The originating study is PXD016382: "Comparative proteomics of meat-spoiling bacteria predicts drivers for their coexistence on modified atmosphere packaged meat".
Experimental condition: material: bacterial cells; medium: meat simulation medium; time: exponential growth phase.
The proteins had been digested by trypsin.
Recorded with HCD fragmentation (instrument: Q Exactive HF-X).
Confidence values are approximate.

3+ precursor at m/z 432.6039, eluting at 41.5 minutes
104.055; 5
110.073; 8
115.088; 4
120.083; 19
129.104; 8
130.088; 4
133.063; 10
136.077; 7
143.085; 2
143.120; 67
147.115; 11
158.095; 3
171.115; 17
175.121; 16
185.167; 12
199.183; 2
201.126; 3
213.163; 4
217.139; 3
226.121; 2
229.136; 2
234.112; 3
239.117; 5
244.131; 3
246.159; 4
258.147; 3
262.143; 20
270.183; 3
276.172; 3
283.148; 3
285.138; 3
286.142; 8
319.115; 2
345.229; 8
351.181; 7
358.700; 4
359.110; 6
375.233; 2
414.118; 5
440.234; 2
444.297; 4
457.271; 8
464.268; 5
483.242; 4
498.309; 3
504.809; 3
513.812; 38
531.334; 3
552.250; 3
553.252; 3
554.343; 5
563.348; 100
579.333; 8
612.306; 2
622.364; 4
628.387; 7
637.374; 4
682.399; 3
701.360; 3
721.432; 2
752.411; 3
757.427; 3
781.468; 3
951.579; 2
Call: GIVLREPSVVAR
Estimated confidence: very high, 99%
Precursor mass error: +13.7 ppm; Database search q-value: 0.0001; Observed mass: 1294.790 Da
Annotation:
563.348  y10++
143.120  a2
513.812  y9++
171.115  b2
175.121  y1
185.167  int. IV-CO
457.271  y8++
345.229  y3
628.387  y6
554.343  y10-H2O++
213.163  int. IV
444.297  y4
246.159  y2
531.334  y5
757.427  y7
498.309  int. VLRE
504.809  y9-H2O++
270.183  b3
158.095  y1-NH3
229.136  y2-NH3
951.579  b9